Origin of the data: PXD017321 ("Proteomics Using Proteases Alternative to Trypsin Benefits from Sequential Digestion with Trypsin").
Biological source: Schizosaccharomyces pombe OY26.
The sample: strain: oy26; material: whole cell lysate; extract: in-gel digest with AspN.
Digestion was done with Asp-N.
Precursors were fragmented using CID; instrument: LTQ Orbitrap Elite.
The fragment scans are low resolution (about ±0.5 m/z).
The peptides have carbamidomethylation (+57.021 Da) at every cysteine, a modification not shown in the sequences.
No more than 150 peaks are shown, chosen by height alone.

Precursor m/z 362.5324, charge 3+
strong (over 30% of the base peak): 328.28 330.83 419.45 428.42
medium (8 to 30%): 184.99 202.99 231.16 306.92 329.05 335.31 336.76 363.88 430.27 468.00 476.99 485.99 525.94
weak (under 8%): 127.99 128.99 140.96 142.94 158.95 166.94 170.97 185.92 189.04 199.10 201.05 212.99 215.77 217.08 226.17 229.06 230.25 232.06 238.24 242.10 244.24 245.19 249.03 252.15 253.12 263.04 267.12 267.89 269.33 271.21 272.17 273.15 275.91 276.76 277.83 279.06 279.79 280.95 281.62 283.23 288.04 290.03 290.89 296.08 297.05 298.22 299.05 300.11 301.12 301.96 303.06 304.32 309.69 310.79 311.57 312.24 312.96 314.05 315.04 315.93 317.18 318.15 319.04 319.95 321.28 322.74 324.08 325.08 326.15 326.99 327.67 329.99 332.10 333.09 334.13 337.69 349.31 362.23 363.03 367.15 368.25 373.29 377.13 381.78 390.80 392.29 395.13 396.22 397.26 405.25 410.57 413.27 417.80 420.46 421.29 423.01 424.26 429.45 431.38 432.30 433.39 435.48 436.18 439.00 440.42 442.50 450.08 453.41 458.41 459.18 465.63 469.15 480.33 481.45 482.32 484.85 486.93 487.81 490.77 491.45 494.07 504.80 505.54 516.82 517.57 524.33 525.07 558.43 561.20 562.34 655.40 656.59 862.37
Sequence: DDEAPKLKLG
Assignment confidence: near certain
PTMs: none | Molecular formula: C47H80N12O17 | Theoretical neutral mass: 1084.5764 Da | Error: -1.0 ppm | Matched intensity: 47% | Cleavages seen: 7 of 9 | Precursor neutral mass: 1084.575 Da
Peaks accounted for:
428.42 → y8++
328.28 → y6++
419.45 → y8-H2O++
485.99 → y9++
231.16 → b2
430.27 → y4
202.99 → a2
476.99 → y9-H2O++
317.18 → y3
279.79 → y5++
332.10 → a3
189.04 → y2
431.38 → y4 13C